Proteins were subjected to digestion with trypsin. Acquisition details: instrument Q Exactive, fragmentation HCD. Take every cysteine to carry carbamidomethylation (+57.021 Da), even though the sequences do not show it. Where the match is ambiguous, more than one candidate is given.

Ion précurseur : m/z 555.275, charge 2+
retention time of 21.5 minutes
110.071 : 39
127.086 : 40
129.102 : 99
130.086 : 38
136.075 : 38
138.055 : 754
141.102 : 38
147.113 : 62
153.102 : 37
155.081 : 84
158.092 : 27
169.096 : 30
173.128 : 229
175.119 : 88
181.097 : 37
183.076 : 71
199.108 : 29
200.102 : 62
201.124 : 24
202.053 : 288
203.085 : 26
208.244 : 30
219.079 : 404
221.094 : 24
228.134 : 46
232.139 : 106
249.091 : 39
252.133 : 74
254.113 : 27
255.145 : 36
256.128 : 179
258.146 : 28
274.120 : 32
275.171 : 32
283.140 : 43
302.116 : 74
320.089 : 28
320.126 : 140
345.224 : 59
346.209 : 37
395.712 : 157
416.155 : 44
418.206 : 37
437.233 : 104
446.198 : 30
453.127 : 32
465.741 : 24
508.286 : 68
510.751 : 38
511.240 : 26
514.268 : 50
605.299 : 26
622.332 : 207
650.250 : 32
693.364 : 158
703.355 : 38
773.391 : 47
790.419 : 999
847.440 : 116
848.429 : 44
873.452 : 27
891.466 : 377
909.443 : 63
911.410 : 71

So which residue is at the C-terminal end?
Arginine [R].

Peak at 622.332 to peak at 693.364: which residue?
The gap amounts to 71.032; the matching residue is alanine (A) at residue mass 71.037.

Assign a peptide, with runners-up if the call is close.
AM[+15.9949]TPANYIGR, 99%

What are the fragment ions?
175.119 y1 +R; 232.139 y2 +G; 345.224 y3 +I; 508.286 y4 +Y; 622.332 y5 +N; 693.364 y6 +A; 790.419 y7 +P; 395.712 y7++; 891.466 y8 +T; 219.079 b2 +AM[+15.9949]; 320.126 b3 +T; 158.092 y1-NH3; 605.299 y5-NH3; 773.391 y7-NH3; 873.452 y8-H2O; 437.233 y8-H2O++; 510.751 y9-H2O++; 511.240 y9-NH3++; 155.081 b2-CH4SO; 256.128 b3-CH4SO; 302.116 b3-H2O; 141.102 internal-PA-CO; 169.096 internal-PA; 181.097 internal-TP-H2O; 199.108 internal-TP; 221.094 internal-M[+15.9949]T-CO; 249.091 internal-M[+15.9949]T; 283.140 internal-PAN; 136.075 imm Y

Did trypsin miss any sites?
Missed sites: 0.

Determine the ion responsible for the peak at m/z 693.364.
The peak at m/z 693.364 comes from y6, that is, the last 6 residues (ANYIGR), charge 1+.

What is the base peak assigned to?
It is y7 at m/z 790.419: the last 7 residues (PANYIGR), charge 1+.

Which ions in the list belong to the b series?
b2 and b3.